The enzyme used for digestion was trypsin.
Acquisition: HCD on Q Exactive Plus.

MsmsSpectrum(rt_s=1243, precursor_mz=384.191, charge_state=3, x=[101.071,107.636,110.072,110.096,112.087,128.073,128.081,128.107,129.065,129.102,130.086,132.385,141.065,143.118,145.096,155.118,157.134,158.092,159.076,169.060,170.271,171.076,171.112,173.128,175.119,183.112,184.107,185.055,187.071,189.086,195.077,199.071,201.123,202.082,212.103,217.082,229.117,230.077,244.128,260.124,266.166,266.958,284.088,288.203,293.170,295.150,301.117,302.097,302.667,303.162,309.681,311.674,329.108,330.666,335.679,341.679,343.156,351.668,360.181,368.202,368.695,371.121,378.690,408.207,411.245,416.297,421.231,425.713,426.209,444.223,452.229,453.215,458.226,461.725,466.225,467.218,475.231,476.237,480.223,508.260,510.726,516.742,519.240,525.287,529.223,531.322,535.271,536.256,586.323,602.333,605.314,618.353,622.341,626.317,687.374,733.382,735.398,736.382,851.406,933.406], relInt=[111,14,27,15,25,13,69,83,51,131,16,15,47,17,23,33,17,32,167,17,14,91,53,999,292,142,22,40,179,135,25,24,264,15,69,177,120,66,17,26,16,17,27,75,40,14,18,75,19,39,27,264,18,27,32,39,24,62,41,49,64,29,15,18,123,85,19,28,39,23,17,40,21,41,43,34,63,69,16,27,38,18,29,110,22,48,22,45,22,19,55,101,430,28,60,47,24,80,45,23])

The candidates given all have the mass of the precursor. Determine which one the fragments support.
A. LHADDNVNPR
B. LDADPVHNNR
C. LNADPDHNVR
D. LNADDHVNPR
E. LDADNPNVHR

Choose E, LDADNPNVHR.

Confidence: 0.99
Identified fragments:
175.119  y1
411.245  y3
525.287  y4
622.341  y5
311.674  y5²⁺
736.382  y6
368.695  y6²⁺
851.406  y7
426.209  y7²⁺
461.725  y8²⁺
519.240  y9²⁺
229.117  b2
529.223  b5
158.092  y1-NH3
295.150  y2-NH3
508.260  y4-NH3
605.314  y5-NH3
303.162  y5-NH3²⁺
360.181  y6-NH3²⁺
453.215  y8-NH3²⁺
510.726  y9-NH3²⁺
201.123  a2
302.097  internal DAD
110.072  imm. H
112.087  imm. R-NH3